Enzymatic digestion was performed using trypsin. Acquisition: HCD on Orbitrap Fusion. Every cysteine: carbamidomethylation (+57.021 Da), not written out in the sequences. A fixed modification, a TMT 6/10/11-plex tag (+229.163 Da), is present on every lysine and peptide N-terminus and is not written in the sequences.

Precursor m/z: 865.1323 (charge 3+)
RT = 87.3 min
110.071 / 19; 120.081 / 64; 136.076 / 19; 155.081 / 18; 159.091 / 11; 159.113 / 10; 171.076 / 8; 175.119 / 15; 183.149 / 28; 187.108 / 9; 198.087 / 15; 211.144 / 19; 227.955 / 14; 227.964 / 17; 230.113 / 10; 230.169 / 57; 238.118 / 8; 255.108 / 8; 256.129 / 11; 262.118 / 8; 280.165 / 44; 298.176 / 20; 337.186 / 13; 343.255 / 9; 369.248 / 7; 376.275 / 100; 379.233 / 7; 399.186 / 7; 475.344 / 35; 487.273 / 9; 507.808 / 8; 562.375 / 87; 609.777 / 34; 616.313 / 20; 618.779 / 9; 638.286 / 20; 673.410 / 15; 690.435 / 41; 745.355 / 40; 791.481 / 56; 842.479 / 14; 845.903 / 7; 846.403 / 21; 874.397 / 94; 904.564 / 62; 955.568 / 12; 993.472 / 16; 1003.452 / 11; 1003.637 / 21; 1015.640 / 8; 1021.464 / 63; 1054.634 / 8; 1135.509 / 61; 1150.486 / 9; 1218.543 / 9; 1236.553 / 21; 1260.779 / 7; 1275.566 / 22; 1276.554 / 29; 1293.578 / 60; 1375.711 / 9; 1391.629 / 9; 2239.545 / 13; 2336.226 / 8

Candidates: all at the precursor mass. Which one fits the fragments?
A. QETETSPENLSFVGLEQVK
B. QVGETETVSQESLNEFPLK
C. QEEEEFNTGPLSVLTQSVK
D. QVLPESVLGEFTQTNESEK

C, which is QEEEEFNTGPLSVLTQSVK.

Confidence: 99%
Peaks accounted for: y1 at 376.28 | y2 at 475.34 | y3 at 562.38 | y4 at 690.44 | y5 at 791.48 | y6 at 904.56 | y7 at 1003.64 | b2 at 487.27 | b3 at 616.31 | b4 at 745.36 | b5 at 874.40 | b6 at 1021.46 | b7 at 1135.51 | b8 at 1236.55 | b9 at 1293.58 | y4-NH3 at 673.41 | b6-H2O at 1003.45 | b8-H2O at 1218.54 | b9-H2O at 1275.57 | b9-NH3 at 1276.55 | a5 at 846.40 | a6 at 993.47 | int. GP at 155.08 | int. SV-CO at 159.11 | int. PL-CO at 183.15 | int. SV at 187.11 | int. PL at 211.14 | int. TQ at 230.11 | int. TGP-H2O at 238.12 | int. TGP at 256.13 | int. FN at 262.12 | int. PLS-H2O at 280.17 | int. PLS at 298.18 | immonium F at 120.08 | cleaved tag at 230.17